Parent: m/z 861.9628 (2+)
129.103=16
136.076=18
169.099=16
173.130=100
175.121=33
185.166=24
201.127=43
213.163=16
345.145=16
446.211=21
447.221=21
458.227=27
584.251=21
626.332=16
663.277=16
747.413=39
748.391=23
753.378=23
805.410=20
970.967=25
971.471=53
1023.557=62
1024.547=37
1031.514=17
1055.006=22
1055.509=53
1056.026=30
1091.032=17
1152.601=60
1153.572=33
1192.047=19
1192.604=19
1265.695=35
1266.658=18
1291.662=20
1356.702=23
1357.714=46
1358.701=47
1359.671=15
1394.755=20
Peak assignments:
y1 +R: 175.121
y6: 747.413
y8 +YL: 1023.557
y9 +E: 1152.601
y10 +L: 1265.695
y11 +E: 1394.755
y13++ +SQ: 805.410
b2 +LS: 201.127
b4 +QE: 458.227
y12-NH3++: 753.378
a2: 173.130
internal-SQE: 345.145
imm. Y: 136.076
Ranking:
1. LSQELEYLTEDVKR (confidence 0.99)
PTMs: none
Formula: C75H123N19O27
Precursor error: +15.9 ppm
Cleavages seen: 8 of 13
Taxon: Homo sapiens
Residues the ladder does not order: Y7-L8, T9-K13

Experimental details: Source species: Homo sapiens. Experimental condition: strain: HK-2; material: cells. Cleaved with trypsin. Spectra from Q Exactive, fragmentation method HCD.